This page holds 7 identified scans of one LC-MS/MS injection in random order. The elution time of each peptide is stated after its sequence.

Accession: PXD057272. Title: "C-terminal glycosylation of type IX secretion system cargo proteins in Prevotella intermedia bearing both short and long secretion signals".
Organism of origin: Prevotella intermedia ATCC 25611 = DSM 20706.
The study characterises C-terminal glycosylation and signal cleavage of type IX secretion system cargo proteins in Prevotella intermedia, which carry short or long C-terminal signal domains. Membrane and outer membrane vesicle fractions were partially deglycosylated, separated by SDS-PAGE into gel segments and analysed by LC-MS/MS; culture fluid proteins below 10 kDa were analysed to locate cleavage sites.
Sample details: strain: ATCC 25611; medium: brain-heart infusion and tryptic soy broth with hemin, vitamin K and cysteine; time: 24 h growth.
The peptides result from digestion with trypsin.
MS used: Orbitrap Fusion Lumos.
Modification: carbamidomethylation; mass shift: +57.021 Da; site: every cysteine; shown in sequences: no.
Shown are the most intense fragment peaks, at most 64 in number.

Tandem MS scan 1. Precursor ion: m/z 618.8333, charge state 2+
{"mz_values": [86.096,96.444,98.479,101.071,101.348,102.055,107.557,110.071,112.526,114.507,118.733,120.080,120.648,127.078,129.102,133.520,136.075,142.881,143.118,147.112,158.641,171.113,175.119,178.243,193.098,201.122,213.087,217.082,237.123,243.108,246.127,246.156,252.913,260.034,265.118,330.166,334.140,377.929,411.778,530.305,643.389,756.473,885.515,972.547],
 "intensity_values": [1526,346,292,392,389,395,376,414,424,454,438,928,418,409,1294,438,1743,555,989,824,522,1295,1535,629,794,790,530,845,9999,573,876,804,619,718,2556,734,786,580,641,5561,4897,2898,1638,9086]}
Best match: TYSELIGNIAR
Probability correct: 0.99
Could also be: none
Assigned peaks:
immonium L/I: 86.10
immonium E: 102.06
immonium Y: 136.08
internal IG-CO: 143.12
internal IG: 171.11
y1: 175.12
internal SE: 217.08
a2: 237.12
y2: 246.16
b2: 265.12
internal SEL: 330.17
b3-H2O: 334.14
y5: 530.31
y6: 643.39
y7: 756.47
y8: 885.52
y9: 972.55
Recorded at 38.8 min

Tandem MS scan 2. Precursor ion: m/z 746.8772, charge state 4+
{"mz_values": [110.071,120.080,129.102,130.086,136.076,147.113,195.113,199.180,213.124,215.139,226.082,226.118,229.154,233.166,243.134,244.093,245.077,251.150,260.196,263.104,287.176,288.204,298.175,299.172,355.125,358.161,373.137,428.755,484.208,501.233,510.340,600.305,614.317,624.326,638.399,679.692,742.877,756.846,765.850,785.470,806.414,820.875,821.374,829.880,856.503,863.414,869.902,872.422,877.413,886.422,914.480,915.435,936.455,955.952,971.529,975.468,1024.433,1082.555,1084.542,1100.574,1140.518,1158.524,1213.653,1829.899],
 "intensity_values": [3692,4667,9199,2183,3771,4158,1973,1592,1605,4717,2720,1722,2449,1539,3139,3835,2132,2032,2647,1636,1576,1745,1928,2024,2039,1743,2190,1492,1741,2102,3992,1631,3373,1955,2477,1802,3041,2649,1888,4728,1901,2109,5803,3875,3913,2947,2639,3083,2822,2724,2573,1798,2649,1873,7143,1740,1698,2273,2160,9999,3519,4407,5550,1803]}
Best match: ENESNKIDEVKEDQIIEDAFQHLLK
Probability correct: 0.99
Could also be: none
Assigned peaks:
immonium H: 110.07
immonium F: 120.08
y1-H2O: 129.10
y1-NH3: 130.09
y1: 147.11
internal IE-CO: 215.14
b2-H2O: 226.08
internal IE: 243.13
b2: 244.09
internal DE: 245.08
internal HL: 251.15
y2: 260.20
b3-H2O: 355.13
internal IDE: 358.16
b3: 373.14
y7++: 428.76
internal KEDQ: 501.23
y4: 510.34
y5: 638.40
b13-H2O++: 756.85
b13++: 765.85
y6: 785.47
b14-H2O++: 820.88
b14-NH3++: 821.37
b14++: 829.88
y7: 856.50
b15-H2O++: 877.41
b15++: 886.42
y23+++: 914.48
y8: 971.53
y9-H2O: 1082.56
y9: 1100.57
b10-H2O: 1140.52
b10: 1158.52
y10: 1213.65
Recorded at 48.4 min

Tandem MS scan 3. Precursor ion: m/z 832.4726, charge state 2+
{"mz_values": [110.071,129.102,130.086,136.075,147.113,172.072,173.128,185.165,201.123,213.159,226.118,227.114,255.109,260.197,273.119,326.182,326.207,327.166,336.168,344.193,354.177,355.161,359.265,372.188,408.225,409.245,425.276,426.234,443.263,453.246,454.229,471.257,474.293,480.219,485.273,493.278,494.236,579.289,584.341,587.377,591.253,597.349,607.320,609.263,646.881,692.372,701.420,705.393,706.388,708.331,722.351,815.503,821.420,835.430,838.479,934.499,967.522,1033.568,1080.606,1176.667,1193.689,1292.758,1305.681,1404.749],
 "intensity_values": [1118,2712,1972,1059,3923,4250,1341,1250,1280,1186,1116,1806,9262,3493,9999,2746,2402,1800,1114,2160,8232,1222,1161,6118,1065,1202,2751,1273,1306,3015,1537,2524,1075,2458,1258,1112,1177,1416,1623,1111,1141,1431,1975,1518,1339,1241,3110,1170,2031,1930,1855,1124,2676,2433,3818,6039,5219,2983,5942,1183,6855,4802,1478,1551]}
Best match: GNTVVIIEHNLDVIK
Probability correct: 0.99
Could also be: none
Assigned peaks:
immonium H: 110.07
y1-H2O: 129.10
y1-NH3: 130.09
y1: 147.11
b2: 172.07
internal TV-CO: 173.13
internal VI-CO: 185.17
internal TV: 201.12
internal VI: 213.16
b3-H2O: 255.11
y2: 260.20
b3: 273.12
a4: 344.19
b4-H2O: 354.18
b4-NH3: 355.16
y3: 359.27
b4: 372.19
a5: 443.26
b5-H2O: 453.25
b5-NH3: 454.23
b5: 471.26
y4: 474.29
internal HNLD: 480.22
internal IIEH: 493.28
internal IEHN: 494.24
b6: 584.34
y5: 587.38
y10++: 597.35
y11++: 646.88
y6: 701.42
y7: 838.48
y8: 967.52
y9: 1080.61
y10-NH3: 1176.67
y10: 1193.69
y11: 1292.76
b12: 1305.68
b13: 1404.75
Recorded at 40.9 min

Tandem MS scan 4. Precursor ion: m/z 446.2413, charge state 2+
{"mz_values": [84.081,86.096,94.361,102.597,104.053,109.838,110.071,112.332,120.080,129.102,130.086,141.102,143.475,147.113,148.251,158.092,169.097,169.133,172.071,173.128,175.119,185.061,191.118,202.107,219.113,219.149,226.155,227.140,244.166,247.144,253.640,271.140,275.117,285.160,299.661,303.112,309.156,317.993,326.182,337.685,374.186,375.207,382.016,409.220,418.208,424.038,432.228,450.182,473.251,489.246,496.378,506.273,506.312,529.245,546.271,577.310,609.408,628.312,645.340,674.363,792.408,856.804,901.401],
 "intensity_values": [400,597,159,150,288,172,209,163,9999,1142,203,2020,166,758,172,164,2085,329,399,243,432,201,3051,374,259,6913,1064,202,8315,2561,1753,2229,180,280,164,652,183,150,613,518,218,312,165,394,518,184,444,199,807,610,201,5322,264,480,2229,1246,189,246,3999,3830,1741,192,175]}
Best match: VFVNGMPK
Probability correct: 0.99
Could also be: none
Assigned peaks:
immonium K-NH3: 84.08
immonium M: 104.05
immonium F: 120.08
y1-H2O: 129.10
y1-NH3: 130.09
y1: 147.11
internal NG: 172.07
a2: 219.15
y2-H2O: 226.16
y2-NH3: 227.14
y2: 244.17
b2: 247.14
internal VNG: 271.14
internal NGM: 303.11
y3: 375.21
internal FVNG: 418.21
y4: 432.23
y5-NH3: 529.25
y5: 546.27
y6-NH3: 628.31
y6: 645.34
y7: 792.41
Recorded at 29.0 min

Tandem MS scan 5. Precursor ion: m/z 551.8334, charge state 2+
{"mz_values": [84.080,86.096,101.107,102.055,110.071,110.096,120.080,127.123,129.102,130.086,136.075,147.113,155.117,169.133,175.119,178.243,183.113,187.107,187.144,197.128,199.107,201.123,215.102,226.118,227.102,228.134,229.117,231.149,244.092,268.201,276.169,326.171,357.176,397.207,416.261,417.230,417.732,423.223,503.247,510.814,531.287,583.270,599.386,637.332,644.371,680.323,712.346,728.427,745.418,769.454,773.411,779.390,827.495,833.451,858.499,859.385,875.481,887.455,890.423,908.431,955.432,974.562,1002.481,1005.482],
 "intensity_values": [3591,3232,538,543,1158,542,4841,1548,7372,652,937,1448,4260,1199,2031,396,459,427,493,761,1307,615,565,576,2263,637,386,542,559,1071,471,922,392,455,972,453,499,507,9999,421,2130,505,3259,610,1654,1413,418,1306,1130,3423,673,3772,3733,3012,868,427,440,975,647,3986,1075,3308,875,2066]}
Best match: KFVEPLITR
Probability correct: 0.99
Could also be: none
Assigned peaks:
immonium K-NH3: 84.08
immonium L/I: 86.10
a1: 101.11
immonium E: 102.06
immonium F: 120.08
y1: 175.12
b2: 276.17
y5: 599.39
y6: 728.43
b7: 827.50
y8: 974.56
Apparently also in the isolation window: VPEVEQFEK, charge 2, m/z 552.78; its peaks: y1 147.11, b2 197.13, b3 326.17, y3 423.22, y5 680.32, y6 779.39, y7 908.43, y8 1005.48
Recorded at 30.2 min

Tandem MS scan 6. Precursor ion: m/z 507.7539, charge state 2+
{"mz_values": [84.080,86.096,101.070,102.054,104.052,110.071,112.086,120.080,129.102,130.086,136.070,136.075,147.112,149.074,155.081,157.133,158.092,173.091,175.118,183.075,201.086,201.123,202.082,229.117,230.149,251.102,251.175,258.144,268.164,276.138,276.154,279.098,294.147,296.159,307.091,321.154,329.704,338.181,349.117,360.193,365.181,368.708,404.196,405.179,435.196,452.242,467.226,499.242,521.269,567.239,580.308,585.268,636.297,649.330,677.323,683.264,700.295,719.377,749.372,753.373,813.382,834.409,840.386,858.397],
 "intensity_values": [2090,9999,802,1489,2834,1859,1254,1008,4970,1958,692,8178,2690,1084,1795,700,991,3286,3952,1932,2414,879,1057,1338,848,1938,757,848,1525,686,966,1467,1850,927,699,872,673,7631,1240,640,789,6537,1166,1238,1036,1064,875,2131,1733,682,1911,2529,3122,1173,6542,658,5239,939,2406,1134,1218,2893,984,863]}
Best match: YDRLEYR
Probability correct: 0.99
Could also be: none
Assigned peaks:
immonium L/I: 86.10
immonium E: 102.05
immonium R-NH3: 112.09
immonium Y: 136.08
y1-NH3: 158.09
y1: 175.12
a2: 251.10
b2: 279.10
y2-NH3: 321.15
y2: 338.18
y5-NH3++: 360.19
y5++: 368.71
b3: 435.20
y3: 467.23
prec-NH3++: 499.24
y4: 580.31
a5: 649.33
b5: 677.32
y5-NH3: 719.38
y6-NH3: 834.41
b6: 840.39
Recorded at 22.8 min

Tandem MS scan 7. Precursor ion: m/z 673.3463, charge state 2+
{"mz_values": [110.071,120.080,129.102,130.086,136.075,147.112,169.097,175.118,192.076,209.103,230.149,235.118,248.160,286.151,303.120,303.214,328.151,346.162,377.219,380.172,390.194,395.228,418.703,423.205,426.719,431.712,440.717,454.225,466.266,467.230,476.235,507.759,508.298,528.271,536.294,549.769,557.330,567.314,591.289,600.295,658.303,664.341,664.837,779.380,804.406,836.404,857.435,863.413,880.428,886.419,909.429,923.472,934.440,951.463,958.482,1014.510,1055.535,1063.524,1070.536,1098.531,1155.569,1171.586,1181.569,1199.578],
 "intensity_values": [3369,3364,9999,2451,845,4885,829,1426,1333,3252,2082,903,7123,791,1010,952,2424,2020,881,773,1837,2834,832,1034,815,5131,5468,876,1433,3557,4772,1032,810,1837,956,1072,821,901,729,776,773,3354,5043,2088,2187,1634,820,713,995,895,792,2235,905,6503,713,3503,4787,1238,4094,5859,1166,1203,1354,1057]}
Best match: REHINETAFTK
Probability correct: 0.99
Could also be: none
Assigned peaks:
immonium H: 110.07
immonium F: 120.08
y1-H2O: 129.10
y1-NH3: 130.09
y1: 147.11
y2-H2O: 230.15
y2: 248.16
b2: 286.15
y3-H2O: 377.22
b6++: 390.19
y3: 395.23
b3: 423.21
b7-H2O++: 431.71
b7++: 440.72
y4: 466.27
b8-H2O++: 467.23
b8++: 476.24
a4: 508.30
b4: 536.29
b9++: 549.77
y5: 567.31
b10-H2O++: 591.29
b10++: 600.30
prec-H2O++: 664.34
prec-NH3++: 664.84
b6: 779.38
b7: 880.43
a8: 923.47
b8-NH3: 934.44
b8: 951.46
a9: 1070.54
b9: 1098.53
a10: 1171.59
b10-H2O: 1181.57
b10: 1199.58
Recorded at 21.9 min